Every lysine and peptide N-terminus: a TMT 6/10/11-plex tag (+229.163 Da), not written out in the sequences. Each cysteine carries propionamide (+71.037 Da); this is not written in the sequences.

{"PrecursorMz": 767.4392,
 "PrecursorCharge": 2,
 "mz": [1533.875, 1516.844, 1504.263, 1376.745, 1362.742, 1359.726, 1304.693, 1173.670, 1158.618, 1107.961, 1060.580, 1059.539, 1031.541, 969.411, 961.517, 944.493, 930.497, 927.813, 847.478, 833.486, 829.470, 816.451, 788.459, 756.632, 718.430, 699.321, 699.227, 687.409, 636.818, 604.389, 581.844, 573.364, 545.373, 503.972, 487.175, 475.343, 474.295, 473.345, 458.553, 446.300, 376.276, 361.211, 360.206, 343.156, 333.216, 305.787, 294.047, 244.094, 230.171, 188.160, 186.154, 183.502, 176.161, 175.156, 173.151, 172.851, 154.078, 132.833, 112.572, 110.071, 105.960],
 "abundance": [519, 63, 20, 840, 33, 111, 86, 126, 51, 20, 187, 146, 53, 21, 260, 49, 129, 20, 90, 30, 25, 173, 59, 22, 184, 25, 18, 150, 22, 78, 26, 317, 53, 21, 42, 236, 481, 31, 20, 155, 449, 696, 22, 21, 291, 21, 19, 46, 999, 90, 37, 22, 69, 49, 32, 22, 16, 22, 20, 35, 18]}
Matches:
* MLVNENEVK (99%)
Modified residues: only the fixed ones; Formula: C61[13C]8H118N14[15N]2O20S; Calculated mass: 1532.8638 Da; Error: +0.0 ppm; Cleavages seen: 8 of 8; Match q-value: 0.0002; Order not fixed by the main ion series: none
Matched peaks:
mz,ion
376.276,y1
475.343,y2
604.389,y3
718.430,y4
847.478,y5
961.517,y6
1060.580,y7
1173.670,y8
361.211,b1
474.295,b2
573.364,b3
687.409,b4
816.451,b5
930.497,b6
1059.539,b7
829.470,y5-H2O
944.493,y6-NH3
333.216,a1
446.300,a2
545.373,a3
788.459,a5
1031.541,a7
1533.875,precursor
244.094,internal-NE
487.175,internal-NENE
230.171,cleaved tag

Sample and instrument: The sample under study is from Mus musculus. Recorded for this sample: material: brain myelin; mixed conditions: wild type and FA2H knockout at 6, 13 and 17 months. Cleavage enzyme: trypsin. Measured on LTQ Orbitrap Velos. Fragments with a clear isotope pattern were recalculated as singly charged ions.